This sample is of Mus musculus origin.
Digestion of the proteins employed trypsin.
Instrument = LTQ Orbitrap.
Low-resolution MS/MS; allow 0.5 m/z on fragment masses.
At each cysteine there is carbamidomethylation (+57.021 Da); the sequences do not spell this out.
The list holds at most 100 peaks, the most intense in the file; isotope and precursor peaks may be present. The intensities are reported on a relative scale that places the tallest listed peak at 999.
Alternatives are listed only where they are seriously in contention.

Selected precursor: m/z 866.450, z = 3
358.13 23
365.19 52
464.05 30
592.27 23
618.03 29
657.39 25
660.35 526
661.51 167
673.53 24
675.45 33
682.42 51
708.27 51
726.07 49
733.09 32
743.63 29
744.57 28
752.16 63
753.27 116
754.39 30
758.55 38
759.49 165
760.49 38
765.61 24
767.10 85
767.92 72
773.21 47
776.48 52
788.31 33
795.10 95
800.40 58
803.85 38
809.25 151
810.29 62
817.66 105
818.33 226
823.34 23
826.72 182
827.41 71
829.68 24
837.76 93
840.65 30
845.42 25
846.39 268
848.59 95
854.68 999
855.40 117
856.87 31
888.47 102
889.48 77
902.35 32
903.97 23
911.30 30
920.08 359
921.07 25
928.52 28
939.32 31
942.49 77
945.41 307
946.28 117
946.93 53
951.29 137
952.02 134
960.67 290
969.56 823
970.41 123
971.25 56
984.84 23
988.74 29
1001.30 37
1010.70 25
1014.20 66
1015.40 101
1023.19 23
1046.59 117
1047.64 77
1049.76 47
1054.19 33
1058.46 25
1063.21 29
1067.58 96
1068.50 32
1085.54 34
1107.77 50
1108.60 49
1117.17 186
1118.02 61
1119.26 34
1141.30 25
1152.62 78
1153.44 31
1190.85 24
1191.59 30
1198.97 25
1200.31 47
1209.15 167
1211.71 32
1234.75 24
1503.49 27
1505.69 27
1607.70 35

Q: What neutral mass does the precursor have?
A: First m/z − 1.00728, then × 3: 2596.328 Da.

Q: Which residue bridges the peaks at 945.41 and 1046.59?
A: Gap of 101.18 observed, consistent with residue mass 101.05 for threonine (T).

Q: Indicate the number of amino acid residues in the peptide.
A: Number of residues: 24.

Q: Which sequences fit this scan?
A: TFSHELSDFGLESTTGEVPVVAIR[Label:13C(6)]
Conf.: high

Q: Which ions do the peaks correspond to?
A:
365.19  y3
660.35  y6
759.49  y7
888.47  y8
945.41  y9
1046.59  y10
1234.75  y12
358.13  b6(2+)
826.72  b15(2+)
855.40  b16(2+)
920.08  b17(2+)
969.56  b18(2+)
1067.58  b20(2+)
1117.17  b21(2+)
1152.62  b22(2+)
1209.15  b23(2+)
928.52  y9-NH3
846.39  b16-H2O(2+)
818.33  b15-H2O(2+) or b15-NH3(2+)
661.51  y6 M+1
760.49  y7 M+1
946.28  y9 M+1
1047.64  y10 M+1

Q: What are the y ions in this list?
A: y3, y6, y7, y8, y9, y10 and y12.

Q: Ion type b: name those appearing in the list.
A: b6, b15, b16, b17, b18, b20, b21, b22 and b23.